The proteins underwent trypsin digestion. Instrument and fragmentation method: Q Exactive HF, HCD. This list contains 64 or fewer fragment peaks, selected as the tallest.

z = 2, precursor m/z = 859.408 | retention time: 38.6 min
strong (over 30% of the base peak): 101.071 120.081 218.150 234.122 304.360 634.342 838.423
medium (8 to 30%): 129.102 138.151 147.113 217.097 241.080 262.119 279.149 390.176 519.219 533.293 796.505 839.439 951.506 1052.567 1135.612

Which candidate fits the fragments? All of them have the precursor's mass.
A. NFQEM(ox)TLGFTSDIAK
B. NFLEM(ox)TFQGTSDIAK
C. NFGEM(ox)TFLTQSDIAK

Candidate A.

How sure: secure, 99%
Peak identities:
| m/z | ion |
|---|---|
| 147.11 | y_1 |
| 218.15 | y_2 |
| 533.29 | y_5 |
| 634.34 | y_6 |
| 838.42 | y_8 |
| 951.51 | y_9 |
| 1052.57 | y_10 |
| 262.12 | b_2 |
| 390.18 | b_3 |
| 519.22 | b_4 |
| 129.10 | y_1-H2O |
| 234.12 | a_2 |
| 101.07 | imm. Q |
| 120.08 | imm. F |